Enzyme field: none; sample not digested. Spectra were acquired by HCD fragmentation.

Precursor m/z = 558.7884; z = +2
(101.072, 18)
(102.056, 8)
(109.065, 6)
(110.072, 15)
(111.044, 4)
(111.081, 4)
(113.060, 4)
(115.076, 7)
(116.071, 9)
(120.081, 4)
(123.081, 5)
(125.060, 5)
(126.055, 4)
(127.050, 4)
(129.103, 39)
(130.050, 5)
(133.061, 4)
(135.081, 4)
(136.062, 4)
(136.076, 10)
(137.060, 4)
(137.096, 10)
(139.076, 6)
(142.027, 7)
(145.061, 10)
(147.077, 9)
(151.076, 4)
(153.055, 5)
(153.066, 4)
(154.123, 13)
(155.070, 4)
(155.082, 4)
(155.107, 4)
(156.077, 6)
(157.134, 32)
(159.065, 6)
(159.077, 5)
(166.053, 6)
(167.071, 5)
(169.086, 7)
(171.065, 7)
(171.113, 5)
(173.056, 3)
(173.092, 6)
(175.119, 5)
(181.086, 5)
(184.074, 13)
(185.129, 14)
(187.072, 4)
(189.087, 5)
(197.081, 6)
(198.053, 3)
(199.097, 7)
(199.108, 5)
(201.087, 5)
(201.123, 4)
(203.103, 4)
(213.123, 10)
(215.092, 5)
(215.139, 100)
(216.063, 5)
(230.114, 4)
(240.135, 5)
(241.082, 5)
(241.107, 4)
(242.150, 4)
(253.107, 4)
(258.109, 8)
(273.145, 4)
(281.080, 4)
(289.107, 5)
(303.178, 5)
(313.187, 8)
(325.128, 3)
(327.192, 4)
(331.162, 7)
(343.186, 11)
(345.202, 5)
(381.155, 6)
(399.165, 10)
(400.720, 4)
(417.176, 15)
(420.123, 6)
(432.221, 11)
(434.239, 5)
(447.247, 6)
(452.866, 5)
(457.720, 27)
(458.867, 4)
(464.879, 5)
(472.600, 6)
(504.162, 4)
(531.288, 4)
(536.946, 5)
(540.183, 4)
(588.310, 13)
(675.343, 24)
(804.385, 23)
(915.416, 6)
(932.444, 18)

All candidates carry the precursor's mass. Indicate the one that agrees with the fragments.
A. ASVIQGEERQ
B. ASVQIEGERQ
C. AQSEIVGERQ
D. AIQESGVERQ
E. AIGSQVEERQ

D = AIQESGVERQ. b and y ions that find a matching peak: 4 for A, 4 for B, 4 for C, 10 for D and 6 for E.

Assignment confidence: very strong
Fragment annotation:
- imm(Q), 101.072
- imm(E), 102.056
- y1-NH3+, 130.050
- y1+, 147.077
- a2+, 157.134
- b2+, 185.129
- y2+, 303.178
- b3+, 313.187
- y3+, 432.221
- y8-H2O++, 457.720
- y4+, 531.288
- y5+, 588.310
- y6+, 675.343
- y7+, 804.385
- y8-NH3+, 915.416
- y8+, 932.444